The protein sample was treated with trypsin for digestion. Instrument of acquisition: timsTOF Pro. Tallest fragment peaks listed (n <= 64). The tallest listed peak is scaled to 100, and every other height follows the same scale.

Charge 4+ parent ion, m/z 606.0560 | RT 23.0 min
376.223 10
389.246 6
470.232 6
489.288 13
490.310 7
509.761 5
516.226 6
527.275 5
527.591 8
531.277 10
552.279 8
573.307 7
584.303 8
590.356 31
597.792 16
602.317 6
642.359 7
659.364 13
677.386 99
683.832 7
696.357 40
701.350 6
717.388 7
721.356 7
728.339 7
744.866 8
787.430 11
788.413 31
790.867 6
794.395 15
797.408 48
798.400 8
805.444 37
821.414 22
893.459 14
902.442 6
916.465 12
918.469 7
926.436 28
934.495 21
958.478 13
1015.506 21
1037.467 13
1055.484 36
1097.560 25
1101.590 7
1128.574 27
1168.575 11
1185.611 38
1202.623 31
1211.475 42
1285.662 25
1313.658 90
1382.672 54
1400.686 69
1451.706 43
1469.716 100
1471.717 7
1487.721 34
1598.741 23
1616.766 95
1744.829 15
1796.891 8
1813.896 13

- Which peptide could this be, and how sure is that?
  RPC[Carbamidomethyl]IFFHGLGQSSEQSTLQTK
Confidence: near certain

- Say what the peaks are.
  376.223 y_3; 590.356 y_5; 677.386 y_6; 805.444 y_7; 934.495 y_8; 527.275 b_4; 821.414 b_6; 958.478 b_7; 1015.506 b_8; 1128.574 b_9; 1185.611 b_10; 1313.658 b_11; 1400.686 b_12; 1487.721 b_13; 1616.766 b_14; 1744.829 b_15; 659.364 y_6-H2O; 787.430 y_7-H2O; 788.413 y_7-NH3; 916.465 y_8-H2O; 1168.575 b_10-NH3; 584.303 b_10-H2O^2; 1382.672 b_12-H2O; 1469.716 b_13-H2O; 1598.741 b_14-H2O; 1285.662 a_11

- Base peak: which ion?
  It is b_13-H2O at m/z 1469.716: the first 13 residues (RPCIFFHGLGQSS), charge 1+ after loss of water.

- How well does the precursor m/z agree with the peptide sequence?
  We calculate m/z 606.0549, so the error is +1.7 ppm.

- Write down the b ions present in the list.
  b4, b6, b7, b8, b9, b10, b11, b12, b13, b14 and b15.